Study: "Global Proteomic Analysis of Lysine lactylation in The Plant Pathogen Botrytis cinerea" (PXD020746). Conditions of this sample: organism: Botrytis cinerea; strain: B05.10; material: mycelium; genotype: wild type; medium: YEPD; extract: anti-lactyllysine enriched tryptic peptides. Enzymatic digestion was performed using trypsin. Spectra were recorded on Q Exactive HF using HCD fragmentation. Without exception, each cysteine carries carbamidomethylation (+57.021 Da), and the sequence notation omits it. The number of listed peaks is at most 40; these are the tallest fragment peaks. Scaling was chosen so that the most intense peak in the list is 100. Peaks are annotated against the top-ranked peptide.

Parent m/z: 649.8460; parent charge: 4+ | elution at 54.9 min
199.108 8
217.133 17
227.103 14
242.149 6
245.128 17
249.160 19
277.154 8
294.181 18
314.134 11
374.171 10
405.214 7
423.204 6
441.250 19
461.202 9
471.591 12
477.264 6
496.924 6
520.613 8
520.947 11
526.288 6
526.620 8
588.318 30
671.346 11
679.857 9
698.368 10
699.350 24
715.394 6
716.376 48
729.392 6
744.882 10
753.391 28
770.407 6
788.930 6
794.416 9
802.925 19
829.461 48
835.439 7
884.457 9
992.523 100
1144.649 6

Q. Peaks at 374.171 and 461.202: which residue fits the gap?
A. Delta = 87.031; match: serine (S) (residue mass 87.032).

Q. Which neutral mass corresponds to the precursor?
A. 2595.355 Da, which is the difference m/z − 1.00728 multiplied by 4.

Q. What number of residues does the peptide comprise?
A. A total of 22 residues.

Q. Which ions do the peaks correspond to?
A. 992.523 is y(7); 716.376 is y(5); 829.461 is y(6); 588.318 is y(4); 753.391 is b(14)++; 699.350 is y(5)-NH3; 802.925 is b(15)++; 441.250 is y(3); 294.181 is y(2); 245.128 is b(2); 217.133 is a(2); 227.103 is int. PE; 671.346 is b(6); 314.134 is int. PES; 744.882 is b(14)-NH3++; 374.171 is b(3); 794.416 is b(15)-NH3++; 884.457 is b(16)++; 461.202 is b(4); 199.108 is int. PT; 277.154 is y(2)-NH3; 405.214 is int. YLQ; 770.407 is b(7); 242.149 is int. LQ; 423.204 is int. QFF

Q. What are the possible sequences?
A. FPESPLVHKPTTNGVYLQFFFK (confidence 99%)